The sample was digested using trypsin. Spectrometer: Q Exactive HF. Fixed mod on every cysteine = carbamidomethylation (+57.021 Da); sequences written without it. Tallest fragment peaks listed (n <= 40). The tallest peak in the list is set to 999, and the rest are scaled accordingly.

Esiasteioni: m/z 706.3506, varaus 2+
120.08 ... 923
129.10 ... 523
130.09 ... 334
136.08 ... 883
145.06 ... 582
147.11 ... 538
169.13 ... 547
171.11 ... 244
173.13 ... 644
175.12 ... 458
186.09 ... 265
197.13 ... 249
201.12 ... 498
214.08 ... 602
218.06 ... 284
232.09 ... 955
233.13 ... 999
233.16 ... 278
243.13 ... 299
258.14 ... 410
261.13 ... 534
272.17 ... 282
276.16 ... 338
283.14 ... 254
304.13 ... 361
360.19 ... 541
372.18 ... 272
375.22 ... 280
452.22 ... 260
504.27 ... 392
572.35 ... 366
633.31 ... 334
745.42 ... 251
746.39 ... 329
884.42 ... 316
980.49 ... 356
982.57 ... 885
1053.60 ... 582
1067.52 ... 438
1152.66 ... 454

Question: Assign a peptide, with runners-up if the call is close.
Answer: SGSLSSFLEEVEK
Confidence in the match: confident
Other candidates: none

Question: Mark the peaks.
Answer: Imm-F (120.08), y1-H2O (129.10), y1-NH3 (130.09), b2 (145.06), y1 (147.11), b3-H2O (214.08), b3 (232.09), y2-H2O (258.14), y2 (276.16), internal LEE (372.18), y3 (375.22), y4 (504.27), y5 (633.31), y6 (746.39), y8 (980.49), y9 (1067.52)
Apparently also in the isolation window: M[+15.9949]IVAPVVDVLQGR, charge 2, m/z 706.90; its peaks: y1 (175.12), b2 (261.13), b3 (360.19), y5 (572.35), y9 (982.57), b10 (1053.60)